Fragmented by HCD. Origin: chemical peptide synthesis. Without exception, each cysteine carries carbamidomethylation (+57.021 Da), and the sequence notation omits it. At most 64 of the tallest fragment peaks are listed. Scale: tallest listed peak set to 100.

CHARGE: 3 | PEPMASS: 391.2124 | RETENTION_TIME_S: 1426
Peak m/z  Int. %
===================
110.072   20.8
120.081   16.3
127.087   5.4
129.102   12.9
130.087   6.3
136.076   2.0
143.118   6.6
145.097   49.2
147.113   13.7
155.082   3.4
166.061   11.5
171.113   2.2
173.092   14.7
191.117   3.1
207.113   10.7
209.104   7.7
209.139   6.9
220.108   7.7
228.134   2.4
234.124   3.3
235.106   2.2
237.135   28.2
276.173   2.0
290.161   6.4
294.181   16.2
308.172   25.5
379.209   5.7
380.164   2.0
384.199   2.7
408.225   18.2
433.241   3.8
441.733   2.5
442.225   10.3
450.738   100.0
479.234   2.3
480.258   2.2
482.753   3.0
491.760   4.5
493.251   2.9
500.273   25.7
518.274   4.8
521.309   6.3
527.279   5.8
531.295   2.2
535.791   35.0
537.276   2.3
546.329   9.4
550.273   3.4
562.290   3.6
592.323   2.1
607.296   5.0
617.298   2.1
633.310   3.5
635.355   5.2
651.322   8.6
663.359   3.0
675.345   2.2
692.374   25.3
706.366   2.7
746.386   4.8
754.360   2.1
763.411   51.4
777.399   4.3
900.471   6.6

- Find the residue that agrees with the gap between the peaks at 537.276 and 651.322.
  gap=114.046; residue=asparagine (N); residue mass=114.043

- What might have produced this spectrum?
  TAVHAGNINFK (confidence 99%)

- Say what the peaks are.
  110.072: imm. H
120.081: imm. F
129.102: y1-H2O
130.087: y1-NH3
143.118: AV-CO internal
145.097: a2
147.113: y1
155.082: b2-H2O
171.113: AV internal
173.092: b2
209.104: HA internal
209.139: VH-CO internal
228.134: NI internal
237.135: VH internal
276.173: y2-H2O
294.181: y2
308.172: AVH internal
379.209: AVHA internal
408.225: y3
442.225: y8-NH3(2+)
450.738: y8(2+)
480.258: b5
491.760: y9-NH3(2+)
500.273: y9(2+)
521.309: y4
527.279: y10-NH3(2+)
535.791: y10(2+)
537.276: b6
633.310: b7-H2O
635.355: y5
651.322: b7
675.345: y6-NH3
692.374: y6
763.411: y7
900.471: y8

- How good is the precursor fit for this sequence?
  theoretical_mz=391.2121; error=+0.7 ppm.

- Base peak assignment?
  m/z 450.738 is identified as y8(2+), representing the last 8 residues (HAGNINFK), charge 2+.